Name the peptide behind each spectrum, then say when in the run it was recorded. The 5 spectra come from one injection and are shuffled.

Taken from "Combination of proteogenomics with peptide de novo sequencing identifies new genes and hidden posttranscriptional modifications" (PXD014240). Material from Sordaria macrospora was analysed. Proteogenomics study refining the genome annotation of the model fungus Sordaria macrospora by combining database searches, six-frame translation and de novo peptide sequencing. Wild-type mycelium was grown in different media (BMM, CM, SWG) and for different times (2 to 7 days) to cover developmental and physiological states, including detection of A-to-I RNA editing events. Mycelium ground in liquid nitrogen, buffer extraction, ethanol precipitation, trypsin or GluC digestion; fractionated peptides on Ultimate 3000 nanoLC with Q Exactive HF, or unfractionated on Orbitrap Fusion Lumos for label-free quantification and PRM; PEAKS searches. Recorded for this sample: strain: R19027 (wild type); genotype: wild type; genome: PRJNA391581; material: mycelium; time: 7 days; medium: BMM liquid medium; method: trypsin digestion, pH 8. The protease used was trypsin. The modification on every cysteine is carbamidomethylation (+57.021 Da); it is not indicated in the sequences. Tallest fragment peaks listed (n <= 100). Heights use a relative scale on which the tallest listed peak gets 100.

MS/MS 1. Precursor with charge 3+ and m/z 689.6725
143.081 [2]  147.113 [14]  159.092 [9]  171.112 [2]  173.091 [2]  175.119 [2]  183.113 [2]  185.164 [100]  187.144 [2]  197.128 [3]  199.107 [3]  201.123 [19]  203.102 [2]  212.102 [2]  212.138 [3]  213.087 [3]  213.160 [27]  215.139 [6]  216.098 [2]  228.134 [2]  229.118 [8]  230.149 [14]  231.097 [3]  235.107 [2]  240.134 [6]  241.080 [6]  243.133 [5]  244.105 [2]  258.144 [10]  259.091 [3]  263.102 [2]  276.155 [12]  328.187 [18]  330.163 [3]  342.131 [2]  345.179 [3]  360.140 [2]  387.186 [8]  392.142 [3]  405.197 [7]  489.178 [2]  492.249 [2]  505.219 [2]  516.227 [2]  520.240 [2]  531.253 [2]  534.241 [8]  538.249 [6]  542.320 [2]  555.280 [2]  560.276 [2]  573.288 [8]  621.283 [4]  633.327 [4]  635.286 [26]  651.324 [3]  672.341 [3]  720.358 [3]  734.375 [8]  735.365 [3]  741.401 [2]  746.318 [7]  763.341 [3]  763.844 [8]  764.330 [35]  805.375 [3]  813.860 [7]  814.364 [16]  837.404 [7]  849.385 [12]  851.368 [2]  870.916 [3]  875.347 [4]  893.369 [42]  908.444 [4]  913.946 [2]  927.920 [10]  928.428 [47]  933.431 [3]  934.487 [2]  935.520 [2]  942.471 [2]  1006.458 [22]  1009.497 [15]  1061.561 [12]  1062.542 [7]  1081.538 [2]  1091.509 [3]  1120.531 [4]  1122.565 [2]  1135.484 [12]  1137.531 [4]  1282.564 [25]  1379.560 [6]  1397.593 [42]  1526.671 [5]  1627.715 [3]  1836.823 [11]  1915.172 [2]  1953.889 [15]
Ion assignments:
  147.113 y1
  276.155 y2
  405.197 y3
  203.102 y3^2
  534.241 y4
  635.286 y5
  764.330 y6
  893.369 y7
  1006.458 y8
  1135.484 y9
  1282.564 y10
  1397.593 y11
  763.341 y12^2
  813.860 y13^2
  927.920 y15^2
  213.160 b2
  328.187 b3
  542.320 b5
  1061.561 b9
  258.144 y2-18
  387.186 y3-18
  516.227 y4-18
  746.318 y6-18
  1836.823 y15-18
  185.164 a2
  187.144 int. IT-28
  197.128 int. IT-18
  201.123 int. DI-28
  212.138 int. TK-18
  213.087 int. ET-18
  215.139 int. IT
  229.118 int. DI
  230.149 int. TK
  231.097 int. ET
  235.107 int. DF-28
  241.080 int. EE-18
  243.133 int. EL
  259.091 int. EE
  263.102 int. DF
  330.163 int. DIT
  342.131 int. EET-18
  345.179 int. TKD
  360.140 int. EET
  392.142 int. DFE
  520.240 int. KDFE
Ranking:
* LVDITKDFELEETEEEK - 0.99
RT (min): 60.0

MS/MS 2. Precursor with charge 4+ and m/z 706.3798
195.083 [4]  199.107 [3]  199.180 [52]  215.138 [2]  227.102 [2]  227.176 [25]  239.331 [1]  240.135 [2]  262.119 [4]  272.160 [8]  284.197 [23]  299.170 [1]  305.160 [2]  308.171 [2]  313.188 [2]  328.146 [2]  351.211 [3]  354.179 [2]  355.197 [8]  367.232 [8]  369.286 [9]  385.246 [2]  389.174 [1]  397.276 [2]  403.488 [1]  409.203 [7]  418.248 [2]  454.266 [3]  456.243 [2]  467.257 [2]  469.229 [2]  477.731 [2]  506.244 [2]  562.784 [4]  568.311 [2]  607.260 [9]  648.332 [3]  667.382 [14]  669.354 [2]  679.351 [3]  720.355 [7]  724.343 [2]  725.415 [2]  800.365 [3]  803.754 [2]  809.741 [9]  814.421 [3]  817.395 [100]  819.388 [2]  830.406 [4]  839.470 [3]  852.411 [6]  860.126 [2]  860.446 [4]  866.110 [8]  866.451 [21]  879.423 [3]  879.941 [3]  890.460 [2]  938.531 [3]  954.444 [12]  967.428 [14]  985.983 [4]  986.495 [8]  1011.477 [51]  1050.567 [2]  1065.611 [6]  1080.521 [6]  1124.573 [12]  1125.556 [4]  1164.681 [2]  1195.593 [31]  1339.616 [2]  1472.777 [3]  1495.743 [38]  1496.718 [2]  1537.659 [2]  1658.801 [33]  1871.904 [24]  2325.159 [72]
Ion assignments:
  607.260 y6
  720.355 y7
  817.395 y8
  409.203 y8^2
  954.444 y9
  477.731 y9^2
  1011.477 y10
  506.244 y10^2
  1124.573 y11
  562.784 y11^2
  1195.593 y12
  1495.743 y16
  1658.801 y17
  1871.904 y19
  985.983 y20^2
  2325.159 y23
  866.110 y26^3
  227.176 b2
  284.197 b3
  397.276 b4
  1065.611 b10
  1164.681 b11
  800.365 y8-17
  418.248 b8-17^2
  199.180 a2
  369.286 a4
  199.107 int. TP
  215.138 int. LT
  227.102 int. PE
  272.160 int. GLT
  308.171 int. IGH
  313.188 int. VNV
  355.197 int. PEK
  385.246 int. LGLT
  454.266 int. PEKV
  456.243 int. TPEK
  568.311 int. PEKVN
  866.451 y26^3 13C
Ranking:
* ILGLTPEKVNVYGGSVAIGHPLGCSGAR - 0.99
RT (min): 60.2

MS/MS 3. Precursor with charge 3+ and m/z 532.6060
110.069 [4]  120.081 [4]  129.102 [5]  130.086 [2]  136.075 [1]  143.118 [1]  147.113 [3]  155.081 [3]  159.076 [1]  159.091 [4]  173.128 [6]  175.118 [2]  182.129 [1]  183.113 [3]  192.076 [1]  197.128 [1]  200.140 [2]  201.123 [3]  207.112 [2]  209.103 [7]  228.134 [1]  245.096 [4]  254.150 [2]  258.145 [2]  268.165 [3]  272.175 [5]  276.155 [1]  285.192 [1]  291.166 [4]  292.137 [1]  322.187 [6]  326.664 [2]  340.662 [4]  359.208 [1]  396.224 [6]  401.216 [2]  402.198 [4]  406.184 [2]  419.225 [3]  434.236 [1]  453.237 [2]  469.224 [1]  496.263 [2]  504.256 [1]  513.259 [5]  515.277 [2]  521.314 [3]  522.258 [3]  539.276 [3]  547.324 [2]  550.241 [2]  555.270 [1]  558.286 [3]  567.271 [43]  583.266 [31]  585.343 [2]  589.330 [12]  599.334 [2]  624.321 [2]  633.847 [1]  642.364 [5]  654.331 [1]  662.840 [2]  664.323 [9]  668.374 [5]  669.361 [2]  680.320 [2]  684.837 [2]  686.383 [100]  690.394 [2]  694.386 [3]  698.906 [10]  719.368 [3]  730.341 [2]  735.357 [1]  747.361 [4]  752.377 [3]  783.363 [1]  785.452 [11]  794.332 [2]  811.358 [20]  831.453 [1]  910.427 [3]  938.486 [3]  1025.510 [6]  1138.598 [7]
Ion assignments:
  147.113 y1
  291.166 y3
  419.225 y4
  589.330 y6
  686.383 y7
  785.452 y8
  209.103 b2
  322.187 b3
  469.224 b4
  583.266 b5
  292.137 b5^2
  680.320 b6
  340.662 b6^2
  811.358 b7
  406.184 b7^2
  910.427 b8
  129.102 y1-18
  130.086 y1-17
  401.216 y4-18
  402.198 y4-17
  258.145 y5-17^2
  668.374 y7-18
  669.361 y7-17
  747.361 b7-64
  794.332 b7-17
  555.270 a5
  783.363 a7
  155.081 int. PG
  197.128 int. VP
  254.150 int. VPG
  268.165 int. PGL
  396.224 int. PGLQ
Ranking:
* AHIM[Oxidation]NPMVPGLQGSK - 0.90
* AHIMNPM[Oxidation]VPGLQGSK - 0.10
The fragments leave the site open.
RT (min): 38.6

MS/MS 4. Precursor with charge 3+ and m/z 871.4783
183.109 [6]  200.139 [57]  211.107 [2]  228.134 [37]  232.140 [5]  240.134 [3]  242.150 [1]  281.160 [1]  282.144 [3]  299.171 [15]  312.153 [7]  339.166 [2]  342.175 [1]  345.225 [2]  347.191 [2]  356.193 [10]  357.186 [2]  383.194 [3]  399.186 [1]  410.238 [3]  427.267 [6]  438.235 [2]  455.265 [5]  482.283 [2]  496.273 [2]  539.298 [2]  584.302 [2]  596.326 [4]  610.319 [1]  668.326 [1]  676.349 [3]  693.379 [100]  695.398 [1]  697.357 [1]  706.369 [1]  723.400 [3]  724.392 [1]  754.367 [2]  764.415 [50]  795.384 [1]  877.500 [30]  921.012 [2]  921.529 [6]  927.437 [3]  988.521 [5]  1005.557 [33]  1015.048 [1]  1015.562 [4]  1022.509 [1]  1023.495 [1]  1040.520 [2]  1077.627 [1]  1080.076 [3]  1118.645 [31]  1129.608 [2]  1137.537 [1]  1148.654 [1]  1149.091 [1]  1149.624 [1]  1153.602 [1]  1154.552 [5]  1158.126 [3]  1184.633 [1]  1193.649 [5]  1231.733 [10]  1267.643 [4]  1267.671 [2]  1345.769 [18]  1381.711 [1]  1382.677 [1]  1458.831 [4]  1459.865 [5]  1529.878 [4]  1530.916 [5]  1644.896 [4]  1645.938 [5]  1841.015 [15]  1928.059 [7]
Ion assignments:
  232.140 y2
  345.225 y3
  482.283 y4
  539.298 y5
  596.326 y6
  693.379 y7
  347.191 y7^2
  764.415 y8
  877.500 y9
  1005.557 y10
  1118.645 y11
  1231.733 y12
  1345.769 y13
  1458.831 y14
  1529.878 y15
  1644.896 y16
  1841.015 y18
  921.012 y18^2
  1928.059 y19
  1015.048 y20^2
  228.134 b2
  299.171 b3
  356.193 b4
  455.265 b5
  584.302 b6
  1154.552 b12
  1267.643 b13
  1381.711 b14
  676.349 y7-17
  988.521 y10-17
  1184.633 y24-17^2
  211.107 b2-17
  281.160 b3-18
  282.144 b3-17
  339.166 b4-17
  438.235 b5-17
  668.326 b7-17
  754.367 b8-18
  1137.537 b12-17
  200.139 a2
  427.267 a5
  242.150 int. LQ
  312.153 int. PVD
  383.194 int. PVDA
  399.186 int. SPVD
  410.238 int. QLAP
  496.273 int. PVDAL
  610.319 int. PVDALN
Ranking:
* NIAGVETSPVDALNLLQLAPGGHLGR - 0.99
RT (min): 92.2

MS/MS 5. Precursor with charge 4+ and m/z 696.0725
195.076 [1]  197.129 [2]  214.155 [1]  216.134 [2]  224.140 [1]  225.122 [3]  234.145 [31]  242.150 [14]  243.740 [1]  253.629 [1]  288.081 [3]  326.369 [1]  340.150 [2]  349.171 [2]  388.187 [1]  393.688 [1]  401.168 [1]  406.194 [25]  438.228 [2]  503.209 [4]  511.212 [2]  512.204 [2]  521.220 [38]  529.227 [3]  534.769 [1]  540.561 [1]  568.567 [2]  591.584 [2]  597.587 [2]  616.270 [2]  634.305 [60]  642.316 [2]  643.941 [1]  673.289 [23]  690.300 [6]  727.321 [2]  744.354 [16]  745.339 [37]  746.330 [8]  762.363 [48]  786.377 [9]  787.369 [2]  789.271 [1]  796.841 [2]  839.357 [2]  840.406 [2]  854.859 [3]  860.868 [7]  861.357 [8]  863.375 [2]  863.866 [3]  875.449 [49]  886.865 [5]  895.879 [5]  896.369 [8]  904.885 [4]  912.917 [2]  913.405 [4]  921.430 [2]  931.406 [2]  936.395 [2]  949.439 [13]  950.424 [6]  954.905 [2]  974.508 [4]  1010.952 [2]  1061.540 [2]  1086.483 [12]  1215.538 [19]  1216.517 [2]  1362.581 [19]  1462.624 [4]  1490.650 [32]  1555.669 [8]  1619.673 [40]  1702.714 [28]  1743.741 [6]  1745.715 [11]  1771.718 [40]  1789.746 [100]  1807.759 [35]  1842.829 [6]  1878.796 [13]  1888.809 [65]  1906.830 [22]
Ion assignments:
  234.145 y2
  349.171 y3
  406.194 y4
  521.220 y5
  634.305 y6
  762.363 y7
  875.449 y8
  438.228 y8^2
  974.508 y9
  1061.540 y10
  673.289 b6
  786.377 b7
  393.688 b7^2
  949.439 b8
  1086.483 b9
  1215.538 b10
  1362.581 b11
  1490.650 b12
  1619.673 b13
  540.561 b13^3
  860.868 b14^2
  1807.759 b15
  1906.830 b16
  216.134 y2-18
  388.187 y4-18
  503.209 y5-18
  744.354 y7-18
  745.339 y7-17
  1555.669 b13-64
  1702.714 b14-18
  1789.746 b15-18
  895.879 b15-17^2
  1842.829 b16-64
  1888.809 b16-18
  214.155 int. IQ-28
  242.150 int. IQ
  288.081 int. DGD
  401.168 int. LDGD
Ranking:
* TREGNDLYHEM[Oxidation]QETSVIQLDGDSK - 0.99
RT (min): 38.3